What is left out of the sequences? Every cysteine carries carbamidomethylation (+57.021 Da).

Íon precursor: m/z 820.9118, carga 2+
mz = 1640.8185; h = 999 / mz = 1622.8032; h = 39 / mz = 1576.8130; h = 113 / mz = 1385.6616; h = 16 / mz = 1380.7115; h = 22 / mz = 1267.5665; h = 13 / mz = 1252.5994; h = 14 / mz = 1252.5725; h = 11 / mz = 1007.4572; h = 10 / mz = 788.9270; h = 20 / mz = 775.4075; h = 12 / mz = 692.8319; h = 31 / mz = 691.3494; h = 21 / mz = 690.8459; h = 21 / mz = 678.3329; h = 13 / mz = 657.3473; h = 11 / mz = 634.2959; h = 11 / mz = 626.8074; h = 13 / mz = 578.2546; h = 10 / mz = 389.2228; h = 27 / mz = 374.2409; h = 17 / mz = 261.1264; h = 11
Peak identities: 374.24 (y3 +LNK), 1252.60 (y11), 626.81 (y11++), 1380.71 (y12 +K), 261.13 (b2 +LM[Oxidation]), 389.22 (b3 +K), 1267.57 (b11), 634.30 (b11++), 690.85 (b12++ +L), 1640.82 (parent), 691.35 (b12++ M+1)
Best match: LM[Oxidation]KPGSCNSYILNK
Confidence in the match: 90%
Mods: oxidation on M2
Calculated monoisotopic mass: 1639.8062 Da
Explained intensity: 80%
Observed mass: 1639.809 Da
Stretches of unproven order: L1-M2, P4-I11, N13-K14

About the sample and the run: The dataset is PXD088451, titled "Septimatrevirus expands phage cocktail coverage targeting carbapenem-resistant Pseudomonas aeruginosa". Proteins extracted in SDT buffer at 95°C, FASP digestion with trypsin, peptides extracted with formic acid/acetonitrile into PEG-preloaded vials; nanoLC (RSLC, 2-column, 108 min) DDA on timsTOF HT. The peptides result from digestion with trypsin. The measurements were made on timsTOF HT.